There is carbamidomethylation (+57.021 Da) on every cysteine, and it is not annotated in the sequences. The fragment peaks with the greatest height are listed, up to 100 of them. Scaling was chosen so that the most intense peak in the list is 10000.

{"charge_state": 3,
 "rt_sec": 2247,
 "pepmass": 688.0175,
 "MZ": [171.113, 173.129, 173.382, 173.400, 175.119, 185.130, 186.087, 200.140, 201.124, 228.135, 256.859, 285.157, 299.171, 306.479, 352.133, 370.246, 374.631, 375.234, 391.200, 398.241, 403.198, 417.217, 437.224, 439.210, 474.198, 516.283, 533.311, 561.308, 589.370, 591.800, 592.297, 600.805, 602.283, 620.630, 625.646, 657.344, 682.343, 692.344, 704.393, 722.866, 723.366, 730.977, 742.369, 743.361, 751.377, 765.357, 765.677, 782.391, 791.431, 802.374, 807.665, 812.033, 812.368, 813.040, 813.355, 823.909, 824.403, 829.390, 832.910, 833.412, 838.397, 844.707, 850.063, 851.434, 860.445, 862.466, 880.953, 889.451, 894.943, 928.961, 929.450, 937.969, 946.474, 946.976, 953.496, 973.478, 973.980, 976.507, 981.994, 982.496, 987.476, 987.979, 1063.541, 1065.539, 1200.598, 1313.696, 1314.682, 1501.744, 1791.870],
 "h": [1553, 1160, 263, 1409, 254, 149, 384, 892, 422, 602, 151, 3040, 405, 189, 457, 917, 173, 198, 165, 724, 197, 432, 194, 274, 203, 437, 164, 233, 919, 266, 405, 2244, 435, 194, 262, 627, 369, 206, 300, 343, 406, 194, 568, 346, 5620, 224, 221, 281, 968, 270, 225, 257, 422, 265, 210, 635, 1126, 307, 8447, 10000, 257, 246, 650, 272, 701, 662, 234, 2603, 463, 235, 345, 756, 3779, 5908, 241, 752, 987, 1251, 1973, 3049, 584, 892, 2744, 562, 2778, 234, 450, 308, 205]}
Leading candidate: VANLYGMIHSNASDTLTVR (0.99)
Mods: none
Calculated monoisotopic mass: 2061.0313 Da
Bonds covered: 16 of 18
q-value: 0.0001
Taxon: Ferrimicrobium acidiphilum
Measured neutral mass: 2061.031 Da
Residues whose order the peaks leave open: I8-H9, T15-L16
Interpreted peaks:
* 833.412 = y15++ isotope
* 832.910 = y15++
* 946.976 = y17++ isotope
* 751.377 = y14++
* 946.474 = y17++
* 982.496 = b9-NH3
* 285.157 = b3
* 1200.598 = b11
* 1063.541 = y10
* 889.451 = y16++
* 600.805 = b11++
* 981.994 = y18++
* 171.113 = b2
* 976.507 = y9
* 173.129 = int TV-CO
* 824.403 = y15-NH3++
* 973.980 = y18-NH3++ isotope
* 791.431 = y7
* 589.370 = y5
* 370.246 = a4
* 200.140 = int NL-CO
* 937.969 = y17-NH3++
* 973.478 = y18-NH3++
* 398.241 = b4
* 823.909 = y15-H2O++
* 657.344 = y12++
* 228.135 = int NL
* 742.369 = y14-H2O++
* 894.943 = b17++
* 352.133 = int YGM
* 201.124 = int TV
* 723.366 = y13++ isotope
* 299.171 = int ANL
* 592.297 = y11-NH3++
* 186.087 = int AN
* 682.343 = prec-NH3+++
* 722.866 = y13++
* 1501.744 = y14
* 704.393 = y6
* 591.800 = b11-H2O++
* 175.119 = y1
* 1313.696 = y12
* 561.308 = b5
* 375.234 = y3
* 391.200 = int NLY
* 533.311 = a5

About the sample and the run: Sample: Ferrimicrobium acidiphilum DSM 19497. Sample conditions: run type: fraction series; strain: DSM 19497; material: cells; fraction: basic reverse phase fraction 02. The proteins had been digested by trypsin. Data were collected with HCD fragmentation on Orbitrap Fusion.